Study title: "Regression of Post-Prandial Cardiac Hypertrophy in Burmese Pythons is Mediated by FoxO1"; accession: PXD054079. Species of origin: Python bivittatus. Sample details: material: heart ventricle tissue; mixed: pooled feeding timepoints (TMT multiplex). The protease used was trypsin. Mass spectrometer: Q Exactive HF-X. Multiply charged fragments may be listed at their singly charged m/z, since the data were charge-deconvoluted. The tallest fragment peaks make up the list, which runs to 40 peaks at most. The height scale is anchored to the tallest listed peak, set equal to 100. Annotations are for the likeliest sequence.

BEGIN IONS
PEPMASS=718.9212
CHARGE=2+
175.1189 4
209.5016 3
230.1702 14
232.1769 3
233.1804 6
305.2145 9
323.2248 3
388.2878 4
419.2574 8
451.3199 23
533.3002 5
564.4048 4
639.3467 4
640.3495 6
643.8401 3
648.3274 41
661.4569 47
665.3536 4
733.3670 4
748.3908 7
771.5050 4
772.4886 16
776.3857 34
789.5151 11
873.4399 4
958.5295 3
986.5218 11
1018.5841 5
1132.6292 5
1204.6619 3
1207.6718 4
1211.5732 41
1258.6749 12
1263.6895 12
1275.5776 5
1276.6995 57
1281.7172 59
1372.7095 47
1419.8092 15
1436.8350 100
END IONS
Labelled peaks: 451.3199 [y1], 564.4048 [y2], 661.4569 [y3], 789.5151 [y4], 1018.5841 [y6], 419.2574 [b1], 533.3002 [b2], 648.3274 [b3], 776.3857 [b4], 873.4399 [b5], 986.5218 [b6], 771.5050 [y4-H2O], 772.4886 [y4-NH3], 748.3908 [a4], 958.5295 [a6], 1436.8350 [parent], 305.2145 [cleaved tag]
Putative IDs:
1. [TMTpro]-NNDQPLK[TMTpro] - high
Mods: a TMTpro tag on the N-terminus and a TMTpro tag on K7
Chemical formula: C50[13C]14H107N13[15N]4O19
Mass error: -0.1 ppm
Bonds covered: 6 of 6
Protein's organism: Python bivittatus
Measured neutral mass: 1435.828 Da